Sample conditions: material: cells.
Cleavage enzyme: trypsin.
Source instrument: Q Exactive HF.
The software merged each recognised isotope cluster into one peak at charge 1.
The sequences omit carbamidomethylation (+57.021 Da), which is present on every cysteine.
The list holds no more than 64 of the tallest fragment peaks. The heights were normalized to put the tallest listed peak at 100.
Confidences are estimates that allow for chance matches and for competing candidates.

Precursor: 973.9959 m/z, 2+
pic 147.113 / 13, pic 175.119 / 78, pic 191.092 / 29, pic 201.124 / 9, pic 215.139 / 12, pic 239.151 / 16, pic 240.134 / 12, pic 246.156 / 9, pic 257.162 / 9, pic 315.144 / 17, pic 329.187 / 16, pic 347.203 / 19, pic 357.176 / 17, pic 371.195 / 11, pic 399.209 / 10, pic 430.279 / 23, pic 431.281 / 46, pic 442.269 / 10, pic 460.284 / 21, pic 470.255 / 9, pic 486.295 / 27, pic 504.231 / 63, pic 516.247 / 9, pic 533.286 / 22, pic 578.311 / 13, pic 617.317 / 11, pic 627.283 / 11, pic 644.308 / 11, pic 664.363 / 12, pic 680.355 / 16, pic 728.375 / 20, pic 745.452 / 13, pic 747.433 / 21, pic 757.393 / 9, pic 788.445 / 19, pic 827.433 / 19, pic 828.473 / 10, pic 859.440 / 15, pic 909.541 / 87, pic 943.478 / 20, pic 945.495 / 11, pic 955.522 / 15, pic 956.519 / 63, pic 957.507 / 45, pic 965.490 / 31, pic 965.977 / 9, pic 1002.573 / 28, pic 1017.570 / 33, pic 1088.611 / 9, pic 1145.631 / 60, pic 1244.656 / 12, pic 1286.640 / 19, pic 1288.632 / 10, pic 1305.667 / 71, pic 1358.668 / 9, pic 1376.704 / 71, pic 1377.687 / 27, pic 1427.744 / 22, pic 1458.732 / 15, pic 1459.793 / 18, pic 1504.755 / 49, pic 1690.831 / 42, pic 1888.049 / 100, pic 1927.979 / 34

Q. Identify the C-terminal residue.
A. Arginine, R.

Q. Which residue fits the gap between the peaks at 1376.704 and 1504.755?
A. A residue mass of 128.059, that of glutamine (Q), matches the observed gap of 128.051.

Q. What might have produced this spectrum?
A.
- KQWQACGAGNVSTVITAR: 99%

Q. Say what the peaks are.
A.
mz,ion
175.119,y1
239.151,b2-H2O
240.134,b2-NH3
246.156,y2
257.162,b2
329.187,y3-H2O
347.203,y3
442.269,y4-H2O
460.284,y4
644.308,b12++
747.433,y7
965.490,precursor-NH3++
1017.570,y10
1088.611,y11
1145.631,y12
1288.632,y13-NH3
1305.667,y13
1358.668,y14-H2O
1376.704,y14
1504.755,y15
1690.831,y16

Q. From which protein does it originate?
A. D,D-dipeptide-binding periplasmic protein DdpA (ddpA1, A0ABY3YYQ5), residues 401 to 418.